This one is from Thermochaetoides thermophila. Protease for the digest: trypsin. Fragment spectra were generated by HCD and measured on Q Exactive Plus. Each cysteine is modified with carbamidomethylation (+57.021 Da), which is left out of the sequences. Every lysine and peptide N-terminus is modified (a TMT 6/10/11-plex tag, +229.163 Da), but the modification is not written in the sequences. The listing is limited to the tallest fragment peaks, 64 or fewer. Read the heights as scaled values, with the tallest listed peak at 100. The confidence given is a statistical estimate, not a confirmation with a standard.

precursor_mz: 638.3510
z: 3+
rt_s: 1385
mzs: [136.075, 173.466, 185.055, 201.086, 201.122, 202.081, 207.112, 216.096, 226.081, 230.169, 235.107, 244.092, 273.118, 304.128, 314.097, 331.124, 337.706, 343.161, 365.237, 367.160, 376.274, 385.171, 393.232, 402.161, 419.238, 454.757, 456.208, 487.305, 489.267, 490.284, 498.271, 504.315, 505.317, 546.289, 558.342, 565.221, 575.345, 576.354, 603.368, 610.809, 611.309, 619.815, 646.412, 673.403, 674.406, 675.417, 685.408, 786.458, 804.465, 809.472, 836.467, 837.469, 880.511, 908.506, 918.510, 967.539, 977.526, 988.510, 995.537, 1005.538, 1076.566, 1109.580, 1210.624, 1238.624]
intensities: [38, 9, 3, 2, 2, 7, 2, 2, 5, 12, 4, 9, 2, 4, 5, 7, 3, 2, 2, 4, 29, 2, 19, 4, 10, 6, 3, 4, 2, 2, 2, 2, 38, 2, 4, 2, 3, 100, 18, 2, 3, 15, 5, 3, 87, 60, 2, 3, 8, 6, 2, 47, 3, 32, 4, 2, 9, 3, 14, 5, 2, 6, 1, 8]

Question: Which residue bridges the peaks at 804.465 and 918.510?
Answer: Difference 114.045, in line with asparagine (N) (residue mass 114.043).

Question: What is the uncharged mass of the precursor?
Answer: The neutral mass is 1912.031 Da, from (m/z − 1.00728) × 3.

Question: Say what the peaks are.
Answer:
* 376.274 = y1 +K
* 505.317 = y2 +E
* 576.354 = y3 +A
* 675.417 = y4 +V
* 804.465 = y5 +E
* 918.510 = y6 +N
* 1005.538 = y7 +S
* 1076.566 = y8 +A
* 393.232 = b1 +Y
* 490.284 = b2 +P
* 603.368 = b3 +I
* 674.406 = b4 +A
* 837.469 = b5 +Y
* 908.506 = b6 +A
* 995.537 = b7 +S
* 1109.580 = b8 +N
* 1238.624 = b9 +E
* 487.305 = y2-H2O
* 558.342 = y3-H2O
* 786.458 = y5-H2O
* 988.510 = y7-NH3
* 977.526 = b7-H2O
* 365.237 = a1
* 646.412 = a4
* 809.472 = a5
* 880.511 = a6
* 967.539 = a7
* 1210.624 = a9
* 201.086 = int(AE)
* 202.081 = int(SN)
* 207.112 = int(AY-CO)
* 216.096 = int(NE-CO)
* 226.081 = int(NE-H2O)
* 235.107 = int(AY)
* 244.092 = int(NE)
* 273.118 = int(ASN)
* 331.124 = int(SNE)
* 343.161 = int(NEV)
* 402.161 = int(ASNE)
* 136.075 = immonium Y
* 230.169 = tag ion

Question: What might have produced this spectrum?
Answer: YPIAYASNEVAEK, 99%